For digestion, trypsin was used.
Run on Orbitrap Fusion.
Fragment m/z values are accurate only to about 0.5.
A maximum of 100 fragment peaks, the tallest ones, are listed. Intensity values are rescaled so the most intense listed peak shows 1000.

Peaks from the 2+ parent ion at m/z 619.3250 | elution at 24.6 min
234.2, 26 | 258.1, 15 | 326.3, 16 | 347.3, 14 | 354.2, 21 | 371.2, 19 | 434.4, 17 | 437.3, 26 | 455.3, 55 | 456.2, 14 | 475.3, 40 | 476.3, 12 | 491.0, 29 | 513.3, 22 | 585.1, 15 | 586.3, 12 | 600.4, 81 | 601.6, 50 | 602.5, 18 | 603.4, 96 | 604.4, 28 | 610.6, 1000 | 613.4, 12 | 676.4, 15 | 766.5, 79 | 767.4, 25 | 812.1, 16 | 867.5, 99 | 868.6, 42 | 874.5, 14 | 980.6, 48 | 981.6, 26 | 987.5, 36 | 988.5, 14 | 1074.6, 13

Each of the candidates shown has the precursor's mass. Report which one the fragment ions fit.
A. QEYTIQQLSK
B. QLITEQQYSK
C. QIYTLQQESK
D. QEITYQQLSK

Final answer: D, QEITYQQLSK. b and y ions matched to peaks: 7 for A, 3 for B, 2 for C and 11 for D.

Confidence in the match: high, 99%
Fragment matches: 234.2 = y2 | 258.1 = b2 | 354.2 = b3-NH3 | 371.2 = b3 | 455.3 = b4-NH3 | 456.2 = b4-NH3 M+1 | 475.3 = y4 | 476.3 = y4 M+1 | 491.0 = y8^2 | 603.4 = y5 | 604.4 = y5 M+1 | 610.6 = precursor-H2O^2 | 766.5 = y6 | 767.4 = y6 M+1 | 867.5 = y7 | 868.6 = y7 M+1 | 980.6 = y8 | 981.6 = y8 M+1 | 987.5 = b8-NH3 | 988.5 = b8-NH3 M+1